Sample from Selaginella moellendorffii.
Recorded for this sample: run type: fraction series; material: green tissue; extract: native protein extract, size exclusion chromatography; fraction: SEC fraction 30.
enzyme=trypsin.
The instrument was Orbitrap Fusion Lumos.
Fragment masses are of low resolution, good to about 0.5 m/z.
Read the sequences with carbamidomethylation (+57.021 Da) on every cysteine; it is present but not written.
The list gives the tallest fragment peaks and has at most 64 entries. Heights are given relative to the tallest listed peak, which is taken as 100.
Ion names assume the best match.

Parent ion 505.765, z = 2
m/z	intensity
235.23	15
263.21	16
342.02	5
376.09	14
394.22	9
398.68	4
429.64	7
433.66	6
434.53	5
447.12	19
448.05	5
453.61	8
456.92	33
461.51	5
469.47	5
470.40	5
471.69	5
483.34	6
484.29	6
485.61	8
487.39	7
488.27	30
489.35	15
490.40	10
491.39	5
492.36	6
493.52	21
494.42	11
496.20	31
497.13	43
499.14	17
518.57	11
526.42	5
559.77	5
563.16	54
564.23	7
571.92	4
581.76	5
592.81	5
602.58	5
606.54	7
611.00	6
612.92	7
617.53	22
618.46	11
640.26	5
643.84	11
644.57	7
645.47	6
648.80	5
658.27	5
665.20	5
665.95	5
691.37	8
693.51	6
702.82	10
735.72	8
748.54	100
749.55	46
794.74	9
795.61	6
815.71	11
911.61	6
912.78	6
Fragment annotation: y4 (518.57), y5 +V (617.53), y6 +M (748.54), y7 +Y (911.61), b2 +VY (263.21), b3 +M (394.22), b4 +V (493.52), b5 +L (606.54), b6 +E (735.72), a2 (235.23), p-H2O++ (497.13), y5 13C (618.46), y6 13C (749.55)
Proposed peptides:
- VYMVLEEK (prob. 0.99)
Molecular formula: C46H75N9O14S; Calculated monoisotopic mass: 1009.5154 Da; Bonds covered: 6 of 7; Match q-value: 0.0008; Residues whose order the peaks leave open: E7-K8